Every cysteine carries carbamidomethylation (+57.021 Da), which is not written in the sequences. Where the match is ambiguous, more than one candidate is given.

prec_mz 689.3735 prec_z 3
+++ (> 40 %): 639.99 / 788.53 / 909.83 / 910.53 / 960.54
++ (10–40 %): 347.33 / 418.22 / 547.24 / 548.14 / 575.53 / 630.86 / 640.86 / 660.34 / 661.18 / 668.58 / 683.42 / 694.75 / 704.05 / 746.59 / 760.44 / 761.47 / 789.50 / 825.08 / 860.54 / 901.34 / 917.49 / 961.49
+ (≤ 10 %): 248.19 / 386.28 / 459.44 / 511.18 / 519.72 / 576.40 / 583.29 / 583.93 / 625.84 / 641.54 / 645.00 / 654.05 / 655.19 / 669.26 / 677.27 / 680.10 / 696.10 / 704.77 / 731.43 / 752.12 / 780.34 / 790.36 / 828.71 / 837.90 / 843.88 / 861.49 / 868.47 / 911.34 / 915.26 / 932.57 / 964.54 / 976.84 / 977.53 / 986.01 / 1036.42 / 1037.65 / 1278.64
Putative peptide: IIVHLSEEDLEGALEAVTK (99%)
Molecular formula: C91H152N22O32
Precursor error: +2.1 ppm
Cleavages seen: 11 of 18
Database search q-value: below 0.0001
Neutral mass: 2065.099 Da
Stretches of unproven order: I1-L5, S6-D9
Ions assigned: y(2) at 248.19, y(3) at 347.33, y(4) at 418.22, y(9)²⁺ at 459.44, y(5) at 547.24, y(5) 13C at 548.14, b(10)²⁺ at 575.53, b(5) at 576.40, b(11)-H2O²⁺ at 630.86, b(11)²⁺ at 639.99, y(6) at 660.34, y(6) 13C at 661.18, b(12)²⁺ at 668.58, precursor-H2O³⁺ at 683.42, b(13)-H2O²⁺ at 694.75, b(13)²⁺ at 704.05, y(7) at 731.43, b(14)²⁺ at 760.44, y(8) at 788.53, y(8) 13C at 789.50, b(15)²⁺ at 825.08, b(16)²⁺ at 860.54, b(17)²⁺ at 909.83, y(9) at 917.49, b(18)²⁺ at 960.54, b(9) at 1036.42, b(11) at 1278.64

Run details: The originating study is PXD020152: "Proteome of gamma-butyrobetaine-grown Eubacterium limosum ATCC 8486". The sample is from Eubacterium limosum. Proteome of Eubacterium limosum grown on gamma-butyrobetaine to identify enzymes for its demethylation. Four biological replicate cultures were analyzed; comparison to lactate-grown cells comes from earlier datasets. The sample: strain: ATCC 8486; genome: CP019962.1; material: cells; treatment: gamma-butyrobetaine as growth substrate; dose: 50 mM; medium: defined anaerobic low salt medium. The peptides result from digestion with trypsin. Spectra from Orbitrap Fusion. Low-resolution MS/MS; allow 0.5 m/z on fragment masses.